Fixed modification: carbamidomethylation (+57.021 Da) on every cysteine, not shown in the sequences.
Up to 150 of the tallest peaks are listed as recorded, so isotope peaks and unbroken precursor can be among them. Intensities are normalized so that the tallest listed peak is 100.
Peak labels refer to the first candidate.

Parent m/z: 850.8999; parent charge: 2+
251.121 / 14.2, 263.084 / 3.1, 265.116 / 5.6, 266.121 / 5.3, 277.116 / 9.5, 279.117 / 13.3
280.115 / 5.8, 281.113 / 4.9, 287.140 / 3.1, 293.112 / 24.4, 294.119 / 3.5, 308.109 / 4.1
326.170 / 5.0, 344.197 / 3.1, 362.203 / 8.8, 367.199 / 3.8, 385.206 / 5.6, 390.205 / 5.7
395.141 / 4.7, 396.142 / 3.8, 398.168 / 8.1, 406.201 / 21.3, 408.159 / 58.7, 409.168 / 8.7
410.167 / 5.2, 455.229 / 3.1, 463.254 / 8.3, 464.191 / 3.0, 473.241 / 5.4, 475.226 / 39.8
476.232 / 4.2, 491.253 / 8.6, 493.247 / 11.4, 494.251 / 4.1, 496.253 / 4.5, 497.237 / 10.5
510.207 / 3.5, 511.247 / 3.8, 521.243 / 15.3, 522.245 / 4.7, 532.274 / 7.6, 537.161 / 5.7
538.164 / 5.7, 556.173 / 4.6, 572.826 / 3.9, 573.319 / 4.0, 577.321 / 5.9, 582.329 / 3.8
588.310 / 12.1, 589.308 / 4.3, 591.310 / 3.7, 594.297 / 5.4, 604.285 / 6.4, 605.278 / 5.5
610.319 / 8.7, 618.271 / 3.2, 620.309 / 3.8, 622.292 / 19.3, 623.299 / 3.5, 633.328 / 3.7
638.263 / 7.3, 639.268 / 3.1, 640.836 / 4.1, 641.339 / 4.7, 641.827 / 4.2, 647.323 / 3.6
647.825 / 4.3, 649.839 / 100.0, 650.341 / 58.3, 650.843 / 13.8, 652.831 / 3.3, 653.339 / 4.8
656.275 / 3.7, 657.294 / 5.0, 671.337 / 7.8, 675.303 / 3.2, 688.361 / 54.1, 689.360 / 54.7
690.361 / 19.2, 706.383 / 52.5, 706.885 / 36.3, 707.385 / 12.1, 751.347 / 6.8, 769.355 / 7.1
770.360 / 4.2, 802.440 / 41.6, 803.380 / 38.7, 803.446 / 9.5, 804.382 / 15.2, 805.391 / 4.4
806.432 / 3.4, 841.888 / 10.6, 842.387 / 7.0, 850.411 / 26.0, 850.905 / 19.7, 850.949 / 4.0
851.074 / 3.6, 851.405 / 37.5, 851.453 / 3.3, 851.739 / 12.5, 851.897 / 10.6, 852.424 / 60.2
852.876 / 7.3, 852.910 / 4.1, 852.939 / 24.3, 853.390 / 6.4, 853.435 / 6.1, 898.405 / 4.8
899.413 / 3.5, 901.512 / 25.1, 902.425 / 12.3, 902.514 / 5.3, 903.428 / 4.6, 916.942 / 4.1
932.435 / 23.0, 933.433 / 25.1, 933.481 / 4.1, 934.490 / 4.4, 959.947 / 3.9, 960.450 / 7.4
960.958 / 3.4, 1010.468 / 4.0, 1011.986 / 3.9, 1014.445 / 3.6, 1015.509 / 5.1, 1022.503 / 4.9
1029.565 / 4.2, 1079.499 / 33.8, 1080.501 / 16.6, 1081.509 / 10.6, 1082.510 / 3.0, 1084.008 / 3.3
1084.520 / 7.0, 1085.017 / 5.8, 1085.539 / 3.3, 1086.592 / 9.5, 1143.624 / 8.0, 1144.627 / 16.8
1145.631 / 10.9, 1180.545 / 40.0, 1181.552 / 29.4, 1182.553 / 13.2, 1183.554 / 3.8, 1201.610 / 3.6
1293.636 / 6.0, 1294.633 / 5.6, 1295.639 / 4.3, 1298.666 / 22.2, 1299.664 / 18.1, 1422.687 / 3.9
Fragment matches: none
Suggested sequence: none found
Measured neutral mass: 1699.785 Da

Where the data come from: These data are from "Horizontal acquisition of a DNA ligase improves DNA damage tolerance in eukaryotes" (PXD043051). The biological material was derived from Adineta vaga. Recorded for this sample: material: whole animal soluble protein extract. Protein cleavage by trypsin. Instrument of acquisition: timsTOF Pro.